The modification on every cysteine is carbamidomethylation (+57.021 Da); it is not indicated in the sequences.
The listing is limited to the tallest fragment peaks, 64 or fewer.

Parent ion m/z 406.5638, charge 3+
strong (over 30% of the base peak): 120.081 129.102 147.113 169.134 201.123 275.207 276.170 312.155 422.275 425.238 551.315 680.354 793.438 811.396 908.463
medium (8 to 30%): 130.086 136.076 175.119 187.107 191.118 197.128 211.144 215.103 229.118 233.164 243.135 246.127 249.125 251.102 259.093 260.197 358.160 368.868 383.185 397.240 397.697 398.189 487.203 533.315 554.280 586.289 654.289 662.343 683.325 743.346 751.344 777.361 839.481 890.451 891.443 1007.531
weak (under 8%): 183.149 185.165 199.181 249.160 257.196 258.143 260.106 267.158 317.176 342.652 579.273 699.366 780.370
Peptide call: LPVDLEEFKK
How sure: near certain
Lower-ranked matches: none in contention
Mods: none; Chemical formula: C57H92N12O17; Calculated monoisotopic mass: 1216.6703 Da; Precursor error: -0.6 ppm; Explained intensity: 57%; Cleavages seen: 9 of 9; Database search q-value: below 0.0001; From protein: Uncharacterized protein (g.38846, A0A1B6FTG0); Protein positions: 66-75; Measured neutral mass: 1216.670 Da; Residues the ladder does not order: none
Annotated peaks: y1-H2O = 129.102, PVD internal = 312.155, y7 = 908.463, y3 = 422.275, immonium F = 120.081, y6 = 793.438, y1 = 147.113, y5 = 680.354, y4 = 551.315, b4 = 425.238, y2 = 275.207, y4-H2O = 533.315, DLEE internal = 487.203, y1-NH3 = 130.086, y8 = 1007.531, DLE internal = 358.160, a4 = 397.240, y5-H2O = 662.343, b2 = 211.144, PVDLEE internal = 683.325, PVDLE internal = 554.280, y7-H2O = 890.451, y9^3 = 368.868, y7-NH3 = 891.443, a2 = 183.149, y2-H2O = 257.196, y4-H2O^2 = 267.158

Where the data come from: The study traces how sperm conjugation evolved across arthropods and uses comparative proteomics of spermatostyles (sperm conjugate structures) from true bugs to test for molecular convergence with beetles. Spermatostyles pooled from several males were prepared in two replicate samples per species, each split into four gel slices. Conditions of this sample: organism: Cuerna striata; material: spermatostyles (pooled from several males); extract: SDS-PAGE gel slice, in-gel tryptic digest; fraction: gel slice 4. Digestion enzyme: trypsin. For these measurements the instrument was Orbitrap Fusion Lumos.